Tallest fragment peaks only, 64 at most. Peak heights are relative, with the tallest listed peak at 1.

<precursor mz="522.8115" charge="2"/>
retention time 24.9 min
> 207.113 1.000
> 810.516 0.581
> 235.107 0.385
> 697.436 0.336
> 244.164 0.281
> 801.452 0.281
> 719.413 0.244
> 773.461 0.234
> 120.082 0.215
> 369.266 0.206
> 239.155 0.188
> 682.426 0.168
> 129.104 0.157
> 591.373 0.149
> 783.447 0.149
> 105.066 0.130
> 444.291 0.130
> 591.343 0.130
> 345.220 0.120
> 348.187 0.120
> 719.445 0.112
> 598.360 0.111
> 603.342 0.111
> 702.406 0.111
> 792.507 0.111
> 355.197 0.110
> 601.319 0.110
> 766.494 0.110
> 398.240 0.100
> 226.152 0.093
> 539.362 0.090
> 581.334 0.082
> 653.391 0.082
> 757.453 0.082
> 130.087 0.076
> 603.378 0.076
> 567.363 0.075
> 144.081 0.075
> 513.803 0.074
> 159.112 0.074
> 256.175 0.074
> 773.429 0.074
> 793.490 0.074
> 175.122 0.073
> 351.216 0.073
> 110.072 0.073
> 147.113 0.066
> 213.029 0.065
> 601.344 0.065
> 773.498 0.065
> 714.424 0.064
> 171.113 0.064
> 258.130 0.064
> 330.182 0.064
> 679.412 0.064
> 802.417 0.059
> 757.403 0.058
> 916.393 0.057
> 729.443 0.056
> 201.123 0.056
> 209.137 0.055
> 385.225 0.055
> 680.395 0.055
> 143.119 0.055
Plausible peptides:
* SFLVRPTPK 99%
Formula: C49H81N13O12 | Precursor error: -4.1 ppm | Intensity explained: 53% | Bond coverage: 6 of 8 | Protein match: Golgi-associated RAB2B interactor protein 3 (Garin3, Q5STT6) | Residues: 602-610 | Organism: Mus musculus | Precursor neutral mass: 1043.608 Da
Fragment assignments: 207.113 [a2]; 810.516 [y7]; 235.107 [b2]; 697.436 [y6]; 244.164 [y2]; 801.452 [b7]; 773.461 [a7]; 120.082 [imm F]; 783.447 [b7-H2O]; 345.220 [y3]; 348.187 [b3]; 598.360 [y5]; 792.507 [y7-H2O]; 226.152 [y2-H2O]; 581.334 [y5-NH3]; 130.087 [y1-NH3]; 513.803 [p-H2O++]; 256.175 [VR internal]; 793.490 [y7-NH3]; 147.113 [y1]; 330.182 [b3-H2O]; 679.412 [y6-H2O]

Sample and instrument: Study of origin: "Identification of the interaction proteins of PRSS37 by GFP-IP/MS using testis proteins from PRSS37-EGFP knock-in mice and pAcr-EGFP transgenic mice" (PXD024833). Origin (species): Mus musculus. Protease for the digest: trypsin. Instrument: TripleTOF 5600.